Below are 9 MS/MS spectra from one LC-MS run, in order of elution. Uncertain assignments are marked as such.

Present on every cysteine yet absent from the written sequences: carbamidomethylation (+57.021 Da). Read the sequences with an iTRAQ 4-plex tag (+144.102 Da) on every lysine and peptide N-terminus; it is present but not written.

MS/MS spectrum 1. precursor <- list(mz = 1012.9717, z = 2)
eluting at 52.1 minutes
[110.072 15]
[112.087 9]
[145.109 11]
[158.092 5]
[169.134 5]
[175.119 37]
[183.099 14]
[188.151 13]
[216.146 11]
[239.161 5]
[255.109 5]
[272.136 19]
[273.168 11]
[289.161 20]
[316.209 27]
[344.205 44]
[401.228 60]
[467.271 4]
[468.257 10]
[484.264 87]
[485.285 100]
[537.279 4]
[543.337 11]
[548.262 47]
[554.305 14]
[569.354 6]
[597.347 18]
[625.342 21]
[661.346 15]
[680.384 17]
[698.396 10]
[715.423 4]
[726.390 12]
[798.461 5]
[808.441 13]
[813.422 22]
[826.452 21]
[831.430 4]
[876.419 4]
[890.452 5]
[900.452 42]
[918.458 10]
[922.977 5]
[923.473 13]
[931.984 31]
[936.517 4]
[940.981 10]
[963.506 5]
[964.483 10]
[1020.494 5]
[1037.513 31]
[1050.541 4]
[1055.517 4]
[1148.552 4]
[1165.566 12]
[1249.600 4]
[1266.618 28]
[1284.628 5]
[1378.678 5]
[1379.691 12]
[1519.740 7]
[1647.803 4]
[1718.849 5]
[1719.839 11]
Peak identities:
m/z 175.119: y1 +R
m/z 289.161: y2 +N
m/z 485.285: y4 +PV
m/z 216.146: b1 +A
m/z 273.168: b2 +G
m/z 344.205: b3 +A
m/z 401.228: b4 +G
m/z 548.262: b5 +M[Oxidation]
m/z 661.346: b6 +I
m/z 890.452: b8 +TQ
m/z 158.092: y1-17
m/z 272.136: y2-17
m/z 467.271: y4-18
m/z 468.257: y4-17
m/z 554.305: y5-98
m/z 625.342: y6-98
m/z 726.390: y7-98
m/z 813.422: y8-98
m/z 900.452: y9-98
m/z 1037.513: y10-98
m/z 1165.566: y11-98
m/z 1266.618: y12-98
m/z 1379.691: y13-98
m/z 484.264: b5-64
m/z 597.347: b6-64
m/z 698.396: b7-64
m/z 826.452: b8-64
m/z 1050.541: b10-64
m/z 188.151: a1
m/z 316.209: a3
m/z 110.072: imm. H
m/z 112.087: imm. R-17
m/z 145.109: tag ion
Ranking:
  AGAGM[Oxidation]ITQHSSTAS[Phospho]PVNR	99%
Protein match: SAFB-like transcription modulator (Sltm, Q8CH25)
Organism: Mus musculus
Measured neutral mass: 2023.929 Da

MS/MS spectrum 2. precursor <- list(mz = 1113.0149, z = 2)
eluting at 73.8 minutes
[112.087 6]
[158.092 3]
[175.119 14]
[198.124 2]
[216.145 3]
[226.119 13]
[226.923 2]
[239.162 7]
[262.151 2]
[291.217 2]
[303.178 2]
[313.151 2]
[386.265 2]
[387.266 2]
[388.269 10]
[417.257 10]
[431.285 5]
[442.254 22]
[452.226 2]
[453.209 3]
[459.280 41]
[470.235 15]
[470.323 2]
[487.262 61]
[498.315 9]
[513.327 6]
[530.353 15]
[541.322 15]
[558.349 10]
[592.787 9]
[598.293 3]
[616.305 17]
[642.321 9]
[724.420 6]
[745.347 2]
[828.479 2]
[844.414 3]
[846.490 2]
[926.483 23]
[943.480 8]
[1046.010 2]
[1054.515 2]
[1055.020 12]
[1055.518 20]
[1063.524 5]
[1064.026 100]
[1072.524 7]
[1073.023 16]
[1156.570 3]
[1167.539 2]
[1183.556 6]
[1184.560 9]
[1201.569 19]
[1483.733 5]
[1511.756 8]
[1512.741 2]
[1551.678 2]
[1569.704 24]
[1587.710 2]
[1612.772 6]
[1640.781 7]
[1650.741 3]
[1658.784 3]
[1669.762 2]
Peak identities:
m/z 175.119: y1 +R
m/z 262.151: y2 +S
m/z 487.262: y4 +PQ
m/z 616.305: y5 +E
m/z 745.347: y6 +E
m/z 844.414: y7 +V
m/z 943.480: y8 +V
m/z 1072.524: y9 +E
m/z 1201.569: y10 +E
m/z 216.145: b1 +A
m/z 303.178: b2 +S
m/z 459.280: b3 +R
m/z 558.349: b4 +V
m/z 158.092: y1-17
m/z 470.235: y4-17
m/z 598.293: y5-18
m/z 1054.515: y9-18
m/z 1183.556: y10-18
m/z 1569.704: y14-98
m/z 442.254: b3-17
m/z 541.322: b4-17
m/z 724.420: b6-98
m/z 926.483: b8-98
m/z 1055.518: b9-98
m/z 1184.560: b10-98
m/z 592.787: b10-98^2
m/z 642.321: b11-98^2
m/z 1511.756: b13-98
m/z 1640.781: b14-98
m/z 431.285: a3
m/z 530.353: a4
m/z 1064.026: precursor-98^2
m/z 198.124: internal PQ-28
m/z 226.119: internal PQ
m/z 313.151: internal PQS
m/z 112.087: imm. R-17
Ranking:
  ASRVPS[Phospho]SDEEVVEEPQSR	75%
  ASRVPSS[Phospho]DEEVVEEPQSR	20%
These differ only in where the modification sits.
Protein match: 182 kDa tankyrase-1-binding protein (Tnks1bp1, P58871)
Organism: Mus musculus
Measured neutral mass: 2224.015 Da

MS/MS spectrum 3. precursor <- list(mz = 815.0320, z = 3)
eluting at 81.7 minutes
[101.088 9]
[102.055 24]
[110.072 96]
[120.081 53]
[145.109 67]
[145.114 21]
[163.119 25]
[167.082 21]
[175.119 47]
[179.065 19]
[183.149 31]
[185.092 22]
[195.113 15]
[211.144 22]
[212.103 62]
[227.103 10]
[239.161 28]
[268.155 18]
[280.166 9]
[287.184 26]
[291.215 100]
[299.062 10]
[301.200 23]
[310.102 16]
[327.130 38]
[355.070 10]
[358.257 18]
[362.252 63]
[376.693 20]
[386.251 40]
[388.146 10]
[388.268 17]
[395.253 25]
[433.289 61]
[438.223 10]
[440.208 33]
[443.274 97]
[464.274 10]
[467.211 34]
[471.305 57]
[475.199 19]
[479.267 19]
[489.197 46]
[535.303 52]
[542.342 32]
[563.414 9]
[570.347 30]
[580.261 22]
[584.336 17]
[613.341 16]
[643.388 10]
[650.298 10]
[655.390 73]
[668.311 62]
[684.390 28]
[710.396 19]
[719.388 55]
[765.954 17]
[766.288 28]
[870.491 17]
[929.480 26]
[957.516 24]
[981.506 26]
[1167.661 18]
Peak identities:
m/z 291.215: y1 +K
m/z 362.252: y2 +A
m/z 433.289: y3 +A
m/z 570.347: y4 +H
m/z 684.390: y5 +N
m/z 870.491: y7 +SV
m/z 957.516: y8 +S
m/z 479.267: y8^2
m/z 1167.661: y10 +PL
m/z 584.336: y10^2
m/z 395.253: b2 +HL
m/z 464.274: b3-98
m/z 102.055: imm. E
m/z 110.072: imm. H
m/z 145.109: tag ion
Ranking:
  HLS[Phospho]S[Phospho]TSDDEPLSSVNHAAK	25%
  HLS[Phospho]STS[Phospho]DDEPLSSVNHAAK	25%
  HLSS[Phospho]TS[Phospho]DDEPLSSVNHAAK	15%
  HLS[Phospho]ST[Phospho]SDDEPLSSVNHAAK	15%
These differ only in where the modification sits.
Measured neutral mass: 2442.074 Da

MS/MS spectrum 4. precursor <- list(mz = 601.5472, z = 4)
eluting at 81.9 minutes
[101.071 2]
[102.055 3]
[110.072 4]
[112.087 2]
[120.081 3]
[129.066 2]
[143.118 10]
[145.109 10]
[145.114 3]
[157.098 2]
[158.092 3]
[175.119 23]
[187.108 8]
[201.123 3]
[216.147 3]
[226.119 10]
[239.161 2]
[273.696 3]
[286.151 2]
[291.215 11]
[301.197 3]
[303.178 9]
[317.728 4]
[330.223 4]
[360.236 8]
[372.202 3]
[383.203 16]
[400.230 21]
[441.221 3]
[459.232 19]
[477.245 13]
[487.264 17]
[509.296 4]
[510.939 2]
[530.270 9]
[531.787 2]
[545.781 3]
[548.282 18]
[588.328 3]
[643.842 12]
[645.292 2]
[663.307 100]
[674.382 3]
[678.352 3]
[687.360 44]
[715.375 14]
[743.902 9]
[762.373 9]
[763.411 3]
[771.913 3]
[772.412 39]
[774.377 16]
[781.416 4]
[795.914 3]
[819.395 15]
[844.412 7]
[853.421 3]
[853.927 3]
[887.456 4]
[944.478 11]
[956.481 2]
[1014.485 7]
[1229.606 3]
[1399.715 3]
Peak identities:
m/z 175.119: y1 +R
m/z 400.230: y3 +PQ
m/z 487.264: y4 +S
m/z 715.375: y6 +DL
m/z 844.412: y7 +E
m/z 216.147: b1 +A
m/z 303.178: b2 +S
m/z 477.245: b4 +SS
m/z 548.282: b5 +A
m/z 663.307: b6 +D
m/z 762.373: b7 +V
m/z 819.395: b8 +G
m/z 158.092: y1-17
m/z 286.151: y2-17
m/z 383.203: y3-17
m/z 1014.485: y9-98
m/z 643.842: y10-98^2
m/z 687.360: y11-98^2
m/z 743.902: y12-98^2
m/z 772.412: y13-98^2
m/z 372.202: b3-18
m/z 459.232: b4-18
m/z 530.270: b5-18
m/z 645.292: b6-18
m/z 795.914: b14-98^2
m/z 853.421: b15-98^2
m/z 157.098: internal VG
m/z 201.123: internal IS
m/z 226.119: internal PQ
m/z 360.236: internal SK
m/z 101.071: imm. Q
m/z 102.055: imm. E
m/z 112.087: imm. R-17
m/z 145.109: tag ion
m/z 853.927: b15-98^2+i
Ranking:
  ASSSADVGISKS[Phospho]TEDLSPQR	60%
  ASSSADVGISKST[Phospho]EDLSPQR	35%
These differ only in where the modification sits.
Protein match: Erbin (Erbin, Q80TH2)
Organism: Mus musculus
Measured neutral mass: 2402.160 Da

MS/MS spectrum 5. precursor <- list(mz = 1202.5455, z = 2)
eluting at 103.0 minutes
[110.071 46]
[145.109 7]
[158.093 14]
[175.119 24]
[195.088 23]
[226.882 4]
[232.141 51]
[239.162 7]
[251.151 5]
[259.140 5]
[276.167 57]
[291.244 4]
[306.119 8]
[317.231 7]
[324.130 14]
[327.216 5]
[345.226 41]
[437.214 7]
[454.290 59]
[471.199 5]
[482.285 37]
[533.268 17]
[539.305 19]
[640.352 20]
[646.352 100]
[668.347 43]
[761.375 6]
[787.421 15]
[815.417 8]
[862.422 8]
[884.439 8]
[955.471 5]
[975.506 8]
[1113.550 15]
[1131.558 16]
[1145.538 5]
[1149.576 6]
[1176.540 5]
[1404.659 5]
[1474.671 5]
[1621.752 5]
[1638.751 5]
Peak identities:
m/z 175.119: y1 +R
m/z 276.167: y2 +T
m/z 533.268: y4 +QE
m/z 646.352: y5 +I
m/z 761.375: y6 +D
m/z 862.422: y7 +T
m/z 975.506: y8 +L
m/z 1149.576: y10 +SS
m/z 232.141: b1 +S
m/z 345.226: b2 +L
m/z 482.285: b3 +H
m/z 539.305: b4 +G
m/z 668.347: b5 +E
m/z 815.417: b6 +F
m/z 158.093: y1-17
m/z 259.140: y2-17
m/z 1131.558: y10-18
m/z 1404.659: y13-98
m/z 1638.751: y15-98
m/z 327.216: b2-18
m/z 884.439: b7-18
m/z 955.471: b8-18
m/z 317.231: a2
m/z 454.290: a3
m/z 640.352: a5
m/z 787.421: a6
m/z 195.088: internal HG
m/z 251.151: internal LH
m/z 306.119: internal HGE-18
m/z 324.130: internal HGE
m/z 437.214: internal LHGE
m/z 471.199: internal HGEF
m/z 110.071: imm. H
m/z 145.109: tag ion
Ranking:
  SLHGEFSAS[Phospho]DSSLTDIQETR	35%
  SLHGEFSASDS[Phospho]SLTDIQETR	25%
  SLHGEFSASDSS[Phospho]LTDIQETR	25%
  SLHGEFS[Phospho]ASDSSLTDIQETR	10%
These differ only in where the modification sits.
Protein match: Signal-induced proliferation-associated 1-like protein 1 (Sipa1l1, Q8C0T5)
Organism: Mus musculus
Measured neutral mass: 2403.076 Da

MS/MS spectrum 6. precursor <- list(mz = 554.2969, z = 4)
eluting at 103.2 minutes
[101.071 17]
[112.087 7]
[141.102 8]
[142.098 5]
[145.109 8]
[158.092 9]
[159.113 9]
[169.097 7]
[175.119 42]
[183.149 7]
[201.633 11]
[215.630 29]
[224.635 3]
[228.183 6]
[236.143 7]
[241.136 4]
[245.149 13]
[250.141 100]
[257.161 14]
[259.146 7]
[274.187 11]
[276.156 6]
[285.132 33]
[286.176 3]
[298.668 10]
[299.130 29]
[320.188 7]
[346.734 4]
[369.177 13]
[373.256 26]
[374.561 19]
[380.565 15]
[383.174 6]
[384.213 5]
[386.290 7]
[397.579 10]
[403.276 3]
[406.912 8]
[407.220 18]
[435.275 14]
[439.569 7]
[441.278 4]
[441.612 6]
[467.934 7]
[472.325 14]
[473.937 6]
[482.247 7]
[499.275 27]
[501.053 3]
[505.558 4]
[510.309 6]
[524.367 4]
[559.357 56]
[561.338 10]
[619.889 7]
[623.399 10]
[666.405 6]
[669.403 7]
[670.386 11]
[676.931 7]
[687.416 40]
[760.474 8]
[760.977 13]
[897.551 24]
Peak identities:
m/z 175.119: y1 +R
m/z 274.187: y2 +V
m/z 373.256: y3 +V
m/z 472.325: y4 +V
m/z 559.357: y5 +S
m/z 687.416: y6 +Q
m/z 897.551: y8 +PL
m/z 215.630: b2^2 +ER
m/z 299.130: b3^2 +S[Phospho]
m/z 383.174: b5^2 +PA
m/z 384.213: b7^3 +LK
m/z 158.092: y1-17
m/z 257.161: y2-17
m/z 669.403: y6-18
m/z 670.386: y6-17
m/z 619.889: y10-98^2
m/z 760.474: y13-98^2
m/z 499.275: b3-98
m/z 250.141: b3-98^2
m/z 298.668: b4-98^2
m/z 141.102: internal PA-28
m/z 169.097: internal PA
m/z 286.176: internal SVV
m/z 386.290: internal LK
m/z 101.071: imm. Q
m/z 112.087: imm. R-17
m/z 145.109: tag ion
m/z 760.977: y13-98^2+i
Ranking:
  ERS[Phospho]PALKS[Phospho]PLQSVVVR	99%
Protein match: Thyroid hormone receptor-associated protein 3 (Thrap3, Q569Z6)
Organism: Mus musculus
Measured neutral mass: 2213.158 Da

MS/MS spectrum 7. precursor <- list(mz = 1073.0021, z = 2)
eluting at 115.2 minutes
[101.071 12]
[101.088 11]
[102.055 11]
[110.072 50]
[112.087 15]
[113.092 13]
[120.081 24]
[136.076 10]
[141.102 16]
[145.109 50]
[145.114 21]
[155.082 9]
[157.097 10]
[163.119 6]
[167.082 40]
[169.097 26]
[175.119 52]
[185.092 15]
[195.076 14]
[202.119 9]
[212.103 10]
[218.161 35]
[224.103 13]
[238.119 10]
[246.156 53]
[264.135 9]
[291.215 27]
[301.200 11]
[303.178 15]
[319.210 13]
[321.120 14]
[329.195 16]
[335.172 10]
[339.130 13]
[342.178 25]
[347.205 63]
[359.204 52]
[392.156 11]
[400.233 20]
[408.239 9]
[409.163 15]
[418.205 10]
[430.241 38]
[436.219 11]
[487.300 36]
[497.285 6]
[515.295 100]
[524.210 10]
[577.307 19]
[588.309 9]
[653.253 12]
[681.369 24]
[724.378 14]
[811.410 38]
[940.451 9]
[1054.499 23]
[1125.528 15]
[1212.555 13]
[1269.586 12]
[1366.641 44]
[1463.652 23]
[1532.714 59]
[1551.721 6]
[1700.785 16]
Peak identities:
m/z 175.119: y1 +R
m/z 359.204: y3 +PS
m/z 430.241: y4 +A
m/z 577.307: y5 +F
m/z 724.378: y6 +F
m/z 811.410: y7 +S
m/z 940.451: y8 +E
m/z 1054.499: y9 +N
m/z 1125.528: y10 +A
m/z 1212.555: y11 +S
m/z 1269.586: y12 +G
m/z 1366.641: y13 +P
m/z 246.156: b1 +T
m/z 347.205: b2 +T
m/z 515.295: b4 +PA
m/z 342.178: y3-17
m/z 1532.714: y15-98
m/z 329.195: b2-18
m/z 497.285: b4-18
m/z 681.369: b6-98
m/z 218.161: a1
m/z 319.210: a2
m/z 487.300: a4
m/z 141.102: internal PA-28
m/z 155.082: internal PG
m/z 157.097: internal PS-28
m/z 167.082: internal PS-18
m/z 169.097: internal PA
m/z 185.092: internal PS
m/z 102.055: imm. E
m/z 112.087: imm. R-17
m/z 120.081: imm. F
m/z 145.109: tag ion
Ranking:
  TTPAPS[Phospho]PGSANESFFAPSR	90%
Protein match: Mid1-interacting protein 1 (Mid1ip1, Q9CQ20)
Organism: Mus musculus
Measured neutral mass: 2143.990 Da

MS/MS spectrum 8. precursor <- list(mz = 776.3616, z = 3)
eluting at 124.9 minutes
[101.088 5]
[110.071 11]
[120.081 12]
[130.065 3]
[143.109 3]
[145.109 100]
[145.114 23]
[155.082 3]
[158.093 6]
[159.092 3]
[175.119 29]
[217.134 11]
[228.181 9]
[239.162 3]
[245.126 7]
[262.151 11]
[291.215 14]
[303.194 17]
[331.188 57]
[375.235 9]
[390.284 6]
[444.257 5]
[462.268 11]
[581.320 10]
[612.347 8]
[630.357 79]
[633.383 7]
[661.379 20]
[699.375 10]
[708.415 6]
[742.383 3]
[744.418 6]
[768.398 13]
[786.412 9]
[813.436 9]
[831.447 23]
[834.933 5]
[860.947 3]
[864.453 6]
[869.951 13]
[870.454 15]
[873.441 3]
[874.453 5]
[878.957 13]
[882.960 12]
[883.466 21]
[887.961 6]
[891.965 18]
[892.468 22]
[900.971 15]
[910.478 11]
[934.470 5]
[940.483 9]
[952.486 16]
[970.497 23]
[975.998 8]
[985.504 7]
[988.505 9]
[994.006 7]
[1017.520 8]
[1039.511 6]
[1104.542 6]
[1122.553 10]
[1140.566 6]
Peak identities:
m/z 175.119: y1 +R
m/z 262.151: y2 +S
m/z 375.235: y3 +L
m/z 462.268: y4 +S
m/z 630.357: y6 +PA
m/z 331.188: b1 +W
m/z 158.093: y1-17
m/z 245.126: y2-17
m/z 444.257: y4-18
m/z 612.347: y6-18
m/z 699.375: y7-98
m/z 786.412: y8-98
m/z 873.441: y9-98
m/z 970.497: y10-98
m/z 581.320: b8-98^2
m/z 303.194: a1
m/z 661.379: internal PFSGK
m/z 120.081: imm. F
m/z 159.092: imm. W
m/z 145.109: tag ion
Ranking:
  WPFSGKTS[Phospho]PSSS[Phospho]PASLSR	70%
  WPFS[Phospho]GKTSPSSS[Phospho]PASLSR	20%
  WPFSGKT[Phospho]SPSSS[Phospho]PASLSR	5%
These differ only in where the modification sits.
Protein match: Choline-phosphate cytidylyltransferase A (Pcyt1a, P49586)
Organism: Mus musculus
Measured neutral mass: 2326.063 Da

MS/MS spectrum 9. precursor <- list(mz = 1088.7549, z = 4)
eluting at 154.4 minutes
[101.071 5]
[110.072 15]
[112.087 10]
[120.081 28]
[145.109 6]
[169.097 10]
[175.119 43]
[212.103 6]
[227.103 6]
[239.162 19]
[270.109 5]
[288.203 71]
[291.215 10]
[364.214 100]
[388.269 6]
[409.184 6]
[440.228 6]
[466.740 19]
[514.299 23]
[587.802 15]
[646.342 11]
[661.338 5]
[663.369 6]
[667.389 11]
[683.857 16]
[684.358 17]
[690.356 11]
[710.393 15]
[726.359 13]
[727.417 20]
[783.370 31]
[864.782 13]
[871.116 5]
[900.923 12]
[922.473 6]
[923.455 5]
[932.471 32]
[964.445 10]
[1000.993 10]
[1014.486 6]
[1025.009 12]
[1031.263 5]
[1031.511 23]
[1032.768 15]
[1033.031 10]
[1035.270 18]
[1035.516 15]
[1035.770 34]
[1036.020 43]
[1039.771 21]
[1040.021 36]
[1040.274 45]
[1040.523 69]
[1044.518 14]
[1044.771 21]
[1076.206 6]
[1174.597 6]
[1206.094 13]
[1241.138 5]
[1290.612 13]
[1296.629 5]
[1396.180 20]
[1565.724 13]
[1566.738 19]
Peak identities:
m/z 175.119: y1 +R
m/z 288.203: y2 +L
m/z 514.299: y4 +PE
m/z 727.417: y6 +GR
m/z 364.214: y6^2
m/z 1290.612: y11
m/z 663.369: b5
m/z 932.471: b8 +PGD
m/z 466.740: b8^2
m/z 1174.597: b10 +LE
m/z 587.802: b10^2
m/z 661.338: b11^2 +F
m/z 1565.724: b13 +ED
m/z 783.370: b13^2
m/z 964.445: b16^2 +FSQ
m/z 710.393: y6-17
m/z 922.473: y8-17
m/z 683.857: y13-98^2
m/z 646.342: b5-17
m/z 227.103: internal PE
m/z 270.109: internal PGD
m/z 440.228: internal GRPE
m/z 101.071: imm. Q
m/z 112.087: imm. R-17
m/z 120.081: imm. F
m/z 145.109: tag ion
m/z 684.358: y13-98^2+i
m/z 1566.738: b13+i
Ranking:
  SGFARPGDLEFEDFSQVINRVPS[Phospho]DSSLGT[Phospho]PDGRPELR	30%
  SGFARPGDLEFEDFSQVINRVPS[Phospho]DSS[Phospho]LGTPDGRPELR	15%
  SGFARPGDLEFEDFSQVINRVPS[Phospho]DS[Phospho]SLGTPDGRPELR	15%
  SGFARPGDLEFEDFS[Phospho]QVINRVPSDSSLGT[Phospho]PDGRPELR	10%
These differ only in where the modification sits.
Measured neutral mass: 4350.990 Da

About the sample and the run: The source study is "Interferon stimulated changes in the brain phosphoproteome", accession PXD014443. The sample derives from Mus musculus. Experimental condition: material: primary astrocytes; extract: singly phosphorylated peptides; fraction: 2. The proteins were cleaved with trypsin. The spectra were recorded on Q Exactive.